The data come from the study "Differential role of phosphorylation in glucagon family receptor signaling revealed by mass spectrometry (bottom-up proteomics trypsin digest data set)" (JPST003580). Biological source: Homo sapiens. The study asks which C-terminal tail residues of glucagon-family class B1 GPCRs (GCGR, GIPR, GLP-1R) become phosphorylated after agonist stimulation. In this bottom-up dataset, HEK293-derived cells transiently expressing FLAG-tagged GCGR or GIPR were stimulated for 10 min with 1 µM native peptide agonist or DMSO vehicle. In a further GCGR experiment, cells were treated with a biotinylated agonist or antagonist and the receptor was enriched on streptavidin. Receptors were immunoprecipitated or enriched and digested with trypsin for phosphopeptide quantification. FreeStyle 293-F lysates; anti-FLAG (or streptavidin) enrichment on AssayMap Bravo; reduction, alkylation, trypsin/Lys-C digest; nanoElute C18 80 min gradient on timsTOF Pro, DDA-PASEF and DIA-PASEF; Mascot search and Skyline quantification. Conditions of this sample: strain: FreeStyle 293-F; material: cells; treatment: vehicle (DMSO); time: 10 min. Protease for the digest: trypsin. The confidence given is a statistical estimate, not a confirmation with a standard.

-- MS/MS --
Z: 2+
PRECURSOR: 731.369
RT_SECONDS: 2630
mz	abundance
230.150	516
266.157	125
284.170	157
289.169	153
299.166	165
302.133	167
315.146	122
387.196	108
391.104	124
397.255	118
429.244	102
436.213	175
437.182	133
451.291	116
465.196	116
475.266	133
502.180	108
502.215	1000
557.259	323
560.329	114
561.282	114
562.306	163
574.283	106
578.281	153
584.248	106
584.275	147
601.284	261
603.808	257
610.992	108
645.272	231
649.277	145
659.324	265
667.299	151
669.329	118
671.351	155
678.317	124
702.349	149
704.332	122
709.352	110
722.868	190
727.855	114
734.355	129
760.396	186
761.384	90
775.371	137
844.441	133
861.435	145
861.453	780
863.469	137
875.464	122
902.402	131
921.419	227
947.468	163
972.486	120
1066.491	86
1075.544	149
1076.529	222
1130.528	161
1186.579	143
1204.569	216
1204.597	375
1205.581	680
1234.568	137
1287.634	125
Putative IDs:
  (cam)-SLEDVTAEYIHK, probability 70%
Ions assigned:
y2	284.170
y3	397.255
y4	560.329
y6	760.396
y7	861.453
y9	1075.544
y10	1204.597
b4	502.215
b5	601.284
b8	902.402
y5-H2O	671.351
y10-H2O	1186.579
a2	230.150
TAE internal	302.133
TAEY internal	465.196